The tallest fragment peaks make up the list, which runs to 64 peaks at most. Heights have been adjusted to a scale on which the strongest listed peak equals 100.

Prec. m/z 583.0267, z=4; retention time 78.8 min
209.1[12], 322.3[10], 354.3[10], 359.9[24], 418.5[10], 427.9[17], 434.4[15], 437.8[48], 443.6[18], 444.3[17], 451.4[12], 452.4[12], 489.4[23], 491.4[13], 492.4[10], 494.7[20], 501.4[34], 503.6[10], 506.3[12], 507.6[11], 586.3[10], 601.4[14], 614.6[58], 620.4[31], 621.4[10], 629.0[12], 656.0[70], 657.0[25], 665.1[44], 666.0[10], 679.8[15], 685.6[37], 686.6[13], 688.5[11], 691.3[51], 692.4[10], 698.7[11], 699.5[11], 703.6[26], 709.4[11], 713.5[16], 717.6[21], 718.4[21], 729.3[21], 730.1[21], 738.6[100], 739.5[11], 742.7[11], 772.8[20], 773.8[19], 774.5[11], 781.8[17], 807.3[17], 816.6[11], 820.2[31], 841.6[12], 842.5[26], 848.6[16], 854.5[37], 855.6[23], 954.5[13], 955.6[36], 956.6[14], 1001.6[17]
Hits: {"SHHDLQPAGANVTFYAEESAGK": 0.99}
Molecular formula: C101H149N29O35
Share of listed intensity explained: 41%
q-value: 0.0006
Species: Bdellovibrio bacteriovorus
Measured neutral mass: 2328.078 Da
Fragment matches: 359.9 is b(6)^2, 427.9 is y(8)^2, 491.4 is y(5), 501.4 is y(9)^2, 601.4 is y(11)^2, 614.6 is b(12)^2, 620.4 is y(6), 621.4 is y(6) 13C, 656.0 is b(13)-18^2, 665.1 is b(13)^2, 691.3 is y(7), 692.4 is y(7) 13C, 738.6 is b(14)^2, 820.2 is b(15)^2, 854.5 is y(8), 1001.6 is y(9)

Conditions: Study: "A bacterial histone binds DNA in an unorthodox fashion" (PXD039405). Conditions of this sample: organism: Bdellovibrio bacteriovorus; material: cells; extract: sucrose gradient top fraction (soluble cytosolic proteins); method: LTQ Orbitrap Velos, CID, 120 min stepped gradient. Protein digestion was performed with trypsin. Method used for fragmentation: CID. Low-resolution MS/MS; allow 0.5 m/z on fragment masses.